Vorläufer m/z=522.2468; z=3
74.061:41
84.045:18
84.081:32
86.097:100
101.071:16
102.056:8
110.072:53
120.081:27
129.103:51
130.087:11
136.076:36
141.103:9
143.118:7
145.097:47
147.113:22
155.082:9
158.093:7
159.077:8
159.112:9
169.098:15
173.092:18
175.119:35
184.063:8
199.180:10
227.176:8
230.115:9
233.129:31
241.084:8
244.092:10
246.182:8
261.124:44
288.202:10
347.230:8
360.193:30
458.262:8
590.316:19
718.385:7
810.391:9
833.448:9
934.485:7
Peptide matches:
* QNADISAM[+15.9949]QDTINK (60%)
Precursor neutral mass: 1563.719 Da
Ions assigned: 147.11 (y1), 74.06 (y1++), 590.32 (y5), 718.39 (y6), 129.10 (y1-H2O), 130.09 (y1-NH3), 458.26 (y4-NH3), 101.07 (a1), 84.05 (imm(Q-NH3)), 84.08 (imm(K-NH3)), 86.10 (imm(L/I))

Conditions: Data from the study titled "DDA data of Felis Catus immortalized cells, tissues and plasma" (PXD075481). In terms of species, the sample is from Felis catus. The proteins underwent trypsin digestion. Note that the data were acquired on Q Exactive HF with HCD fragmentation.